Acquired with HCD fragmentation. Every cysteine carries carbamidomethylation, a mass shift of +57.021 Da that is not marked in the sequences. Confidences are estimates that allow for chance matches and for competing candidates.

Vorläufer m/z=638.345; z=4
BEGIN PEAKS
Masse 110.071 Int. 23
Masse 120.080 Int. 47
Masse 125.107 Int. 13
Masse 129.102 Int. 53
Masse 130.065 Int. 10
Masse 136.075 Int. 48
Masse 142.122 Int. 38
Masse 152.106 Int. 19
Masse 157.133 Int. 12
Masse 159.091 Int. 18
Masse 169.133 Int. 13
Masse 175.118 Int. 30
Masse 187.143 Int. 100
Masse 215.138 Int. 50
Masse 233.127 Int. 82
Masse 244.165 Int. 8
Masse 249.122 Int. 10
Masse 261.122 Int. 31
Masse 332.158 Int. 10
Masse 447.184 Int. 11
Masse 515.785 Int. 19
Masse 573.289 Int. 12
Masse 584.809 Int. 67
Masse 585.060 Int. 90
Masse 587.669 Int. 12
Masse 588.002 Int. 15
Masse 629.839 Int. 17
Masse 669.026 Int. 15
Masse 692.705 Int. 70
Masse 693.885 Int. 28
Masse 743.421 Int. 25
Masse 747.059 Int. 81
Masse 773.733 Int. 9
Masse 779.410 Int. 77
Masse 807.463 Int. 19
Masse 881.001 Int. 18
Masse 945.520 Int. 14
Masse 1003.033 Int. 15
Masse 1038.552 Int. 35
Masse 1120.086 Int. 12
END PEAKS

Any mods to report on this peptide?
The answer is no.

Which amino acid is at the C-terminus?
Arginine (R).

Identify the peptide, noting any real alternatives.
LTPYADEFKVKIDQTVEELRR 99%

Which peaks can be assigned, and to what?
120.080 [imm F] | 136.075 [imm Y] | 175.118 [y1] | 187.143 [a2] | 215.138 [b2] | 233.127 [int PY-CO] | 261.122 [int PY] | 332.158 [int PYA] | 447.184 [int PYAD] | 515.785 [y8^2] | 584.809 [y19^4] | 585.060 [y19^4 iso1] | 587.669 [y14^3] | 588.002 [y14^3 iso1] | 629.839 [y10^2] | 669.026 [y16^3] | 692.705 [y17^3] | 693.885 [y11^2] | 743.421 [y12^2] | 747.059 [y18^3] | 779.410 [y19^3] | 807.463 [y13^2] | 881.001 [y14^2] | 945.520 [y15^2] | 1003.033 [y16^2] | 1038.552 [y17^2] | 1120.086 [y18^2]